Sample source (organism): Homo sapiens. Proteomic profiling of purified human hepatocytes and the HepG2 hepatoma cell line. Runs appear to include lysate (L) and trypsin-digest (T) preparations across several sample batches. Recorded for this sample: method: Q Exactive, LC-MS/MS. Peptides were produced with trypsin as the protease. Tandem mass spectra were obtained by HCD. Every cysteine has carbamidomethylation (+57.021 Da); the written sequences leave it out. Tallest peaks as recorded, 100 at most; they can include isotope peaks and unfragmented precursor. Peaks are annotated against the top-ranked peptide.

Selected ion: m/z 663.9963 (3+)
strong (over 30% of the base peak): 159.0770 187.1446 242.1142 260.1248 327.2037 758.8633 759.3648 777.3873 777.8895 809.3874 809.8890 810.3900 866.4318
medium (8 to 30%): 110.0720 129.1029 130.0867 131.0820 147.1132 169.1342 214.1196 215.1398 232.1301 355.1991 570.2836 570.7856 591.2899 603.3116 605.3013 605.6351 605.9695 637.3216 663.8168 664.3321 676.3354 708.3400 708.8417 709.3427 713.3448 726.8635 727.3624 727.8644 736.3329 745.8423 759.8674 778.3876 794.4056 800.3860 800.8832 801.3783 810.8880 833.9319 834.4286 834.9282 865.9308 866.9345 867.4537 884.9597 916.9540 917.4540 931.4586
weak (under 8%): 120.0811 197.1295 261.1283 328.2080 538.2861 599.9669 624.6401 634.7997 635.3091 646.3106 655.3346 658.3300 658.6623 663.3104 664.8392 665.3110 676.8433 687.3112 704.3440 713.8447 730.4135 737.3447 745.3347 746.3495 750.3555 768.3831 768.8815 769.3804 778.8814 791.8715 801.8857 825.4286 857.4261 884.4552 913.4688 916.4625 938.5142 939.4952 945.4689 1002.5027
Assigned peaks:
| m/z | ion |
|---|---|
| 110.0720 | imm H |
| 120.0811 | imm F |
| 129.1029 | y1-H2O |
| 130.0867 | y1-NH3 |
| 131.0820 | a2 |
| 147.1132 | y1 |
| 159.0770 | b2 |
| 187.1446 | int. TI-CO |
| 197.1295 | int. TI-H2O |
| 215.1398 | int. TI |
| 232.1301 | a3 |
| 242.1142 | b3-H2O |
| 260.1248 | b3 |
| 261.1283 | b3 iso1 |
| 355.1991 | b4-H2O |
| 538.2861 | y9-CH4SO(2+) |
| 570.2836 | y9(2+) |
| 570.7856 | y9(2+) iso1 |
| 634.7997 | y10(2+) |
| 658.3300 | p-NH3(3+) |
| 658.6623 | p-NH3(3+) iso1 |
| 676.3354 | y11-CH4SO(2+) |
| 676.8433 | y11-CH4SO(2+) iso1 |
| 708.3400 | y11(2+) |
| 708.8417 | y11(2+) iso1 |
| 709.3427 | y11(2+) iso2 |
| 726.8635 | y12-CH4SO(2+) |
| 727.3624 | y12-CH4SO(2+) iso1 |
| 727.8644 | y12-CH4SO(2+) iso2 |
| 750.3555 | y12-NH3(2+) |
| 758.8633 | y12(2+) |
| 759.3648 | y12(2+) iso1 |
| 759.8674 | y12(2+) iso2 |
| 777.3873 | y6-NH3 |
| 778.3876 | y6-NH3 iso1 |
| 794.4056 | y6 |
| 800.3860 | y13-H2O(2+) |
| 800.8832 | y13-NH3(2+) |
| 801.3783 | y13-NH3(2+) iso1 |
| 801.8857 | y13-NH3(2+) iso2 |
| 809.3874 | y13(2+) |
| 809.8890 | y13(2+) iso1 |
| 810.3900 | y13(2+) iso2 |
| 810.8880 | y13(2+) iso3 |
| 833.9319 | y14-CH4SO(2+) |
| 834.4286 | y14-CH4SO(2+) iso1 |
| 834.9282 | y14-CH4SO(2+) iso2 |
| 857.4261 | y14-NH3(2+) |
| 865.9308 | y14(2+) |
| 866.4318 | y14(2+) iso1 |
| 866.9345 | y14(2+) iso2 |
| 884.4552 | y15-CH4SO(2+) |
| 884.9597 | y15-CH4SO(2+) iso1 |
| 916.4625 | y15(2+) |
| 931.4586 | y7 |
| 1002.5027 | y8 |
Possible identities:
  TGTITTFEHAHNM(+15.99)RVMK: more likely than not
  TGTITTFEHAHNMRVM(+15.99)K: less likely
The fragments leave the site open.
Protein: Elongation factor 2 (EEF2, P13639); Protein positions: 482-498; Organism: Homo sapiens; Precursor neutral mass: 1988.967 Da